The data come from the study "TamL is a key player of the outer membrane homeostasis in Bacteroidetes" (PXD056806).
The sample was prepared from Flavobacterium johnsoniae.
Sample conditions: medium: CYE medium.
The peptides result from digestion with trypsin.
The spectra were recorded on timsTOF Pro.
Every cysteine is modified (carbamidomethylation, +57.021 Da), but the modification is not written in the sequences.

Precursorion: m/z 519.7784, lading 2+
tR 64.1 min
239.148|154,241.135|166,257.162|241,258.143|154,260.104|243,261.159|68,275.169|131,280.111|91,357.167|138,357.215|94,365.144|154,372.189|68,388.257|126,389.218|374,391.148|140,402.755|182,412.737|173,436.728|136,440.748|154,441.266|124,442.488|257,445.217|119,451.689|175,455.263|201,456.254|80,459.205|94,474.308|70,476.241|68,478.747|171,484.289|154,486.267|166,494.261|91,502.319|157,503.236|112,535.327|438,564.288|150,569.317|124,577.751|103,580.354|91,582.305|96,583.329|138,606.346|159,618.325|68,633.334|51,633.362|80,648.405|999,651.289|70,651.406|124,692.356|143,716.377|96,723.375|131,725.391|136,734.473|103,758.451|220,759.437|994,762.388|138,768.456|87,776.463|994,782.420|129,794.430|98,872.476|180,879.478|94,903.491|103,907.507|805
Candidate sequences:
1. MMQLFLQK [confident]
Mass error: +2.0 ppm
Explained intensity: 45%
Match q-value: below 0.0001
Fragment matches:
y2-H2O	257.162
y2-NH3	258.143
y2	275.169
y3	388.257
int. QLF	389.218
b3	391.148
y4	535.327
y5	648.405
b5	651.289
y6-NH3	759.437
y6	776.463
y7	907.507